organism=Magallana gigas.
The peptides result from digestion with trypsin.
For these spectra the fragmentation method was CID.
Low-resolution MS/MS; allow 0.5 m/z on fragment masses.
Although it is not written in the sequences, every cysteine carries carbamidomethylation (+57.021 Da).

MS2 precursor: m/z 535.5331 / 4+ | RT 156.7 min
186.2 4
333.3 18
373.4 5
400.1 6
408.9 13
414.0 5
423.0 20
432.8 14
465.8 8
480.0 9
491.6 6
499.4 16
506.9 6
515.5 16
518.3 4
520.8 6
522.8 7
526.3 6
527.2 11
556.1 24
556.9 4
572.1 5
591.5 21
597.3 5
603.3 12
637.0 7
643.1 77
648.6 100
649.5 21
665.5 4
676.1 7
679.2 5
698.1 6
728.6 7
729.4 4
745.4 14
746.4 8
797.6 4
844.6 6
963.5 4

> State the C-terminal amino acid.
K = lysine.

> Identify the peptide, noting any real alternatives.
NVRPDYVNAIWHIIDWK
Chance of being right: 99%
Also possible: -

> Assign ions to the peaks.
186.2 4 a2
333.3 18 y2
373.4 5 b6²⁺
400.1 6 ?
408.9 13 ?
414.0 5 ?
423.0 20 b7²⁺
432.8 14 y10³⁺
465.8 8 y11³⁺
480.0 9 b8²⁺
491.6 6 ?
499.4 16 y7²⁺
506.9 6 ?
515.5 16 b9²⁺
518.3 4 ?
520.8 6 ?
522.8 7 ?
526.3 6 ?
527.2 11 b13³⁺
556.1 24 y8²⁺
556.9 4 ?
572.1 5 b10²⁺
591.5 21 y9²⁺
597.3 5 ?
603.3 12 b15³⁺
637.0 7 ?
643.1 77 y15³⁺
648.6 100 y10²⁺
649.5 21 ?
665.5 4 ?
676.1 7 ?
679.2 5 ?
698.1 6 y11²⁺
728.6 7 b6-NH3
729.4 4 b6-NH3+i
745.4 14 b6
746.4 8 b6+i
797.6 4 ?
844.6 6 b7
963.5 4 y15²⁺